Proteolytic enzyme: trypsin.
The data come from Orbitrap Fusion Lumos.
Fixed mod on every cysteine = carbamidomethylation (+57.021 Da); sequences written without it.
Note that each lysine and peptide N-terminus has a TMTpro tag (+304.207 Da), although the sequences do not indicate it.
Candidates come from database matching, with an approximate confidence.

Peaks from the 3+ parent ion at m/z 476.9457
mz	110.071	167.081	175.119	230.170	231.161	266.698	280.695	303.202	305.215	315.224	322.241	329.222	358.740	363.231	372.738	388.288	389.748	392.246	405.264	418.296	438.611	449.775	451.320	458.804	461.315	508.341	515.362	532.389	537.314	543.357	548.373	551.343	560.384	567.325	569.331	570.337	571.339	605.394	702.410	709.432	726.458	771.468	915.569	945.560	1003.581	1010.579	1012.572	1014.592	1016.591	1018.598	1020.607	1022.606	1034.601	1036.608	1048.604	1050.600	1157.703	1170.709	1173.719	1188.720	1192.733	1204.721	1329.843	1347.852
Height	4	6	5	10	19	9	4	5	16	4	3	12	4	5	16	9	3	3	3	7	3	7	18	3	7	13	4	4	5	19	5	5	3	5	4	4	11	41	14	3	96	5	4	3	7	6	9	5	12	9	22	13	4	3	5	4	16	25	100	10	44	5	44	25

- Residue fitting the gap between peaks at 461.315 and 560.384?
  The difference is 99.069, which corresponds to valine (V), residue mass 99.068.

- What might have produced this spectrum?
  RVPS(+79.97)PGK
Assignment confidence: 0.99
Other candidates: none close

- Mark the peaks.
  451.32 [y1]; 508.34 [y2]; 605.39 [y3]; 303.20 [y3²⁺]; 461.32 [b1]; 231.16 [b1²⁺]; 560.38 [b2]; 280.70 [b2²⁺]; 329.22 [b3²⁺]; 771.47 [y5-H3PO4]; 543.36 [b2-NH3]; 726.46 [b4-H3PO4]; 532.39 [a2]; 305.22 [whole tag]

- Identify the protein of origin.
  Isoform 2 of SLAIN motif-containing protein 2 (Slain2, Q8CI08-2), residues 480 to 486.

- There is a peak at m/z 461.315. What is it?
  m/z 461.315 is labelled b1, which refers to the first residue (R), charge 1+.

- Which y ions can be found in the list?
  y1, y2 and y3.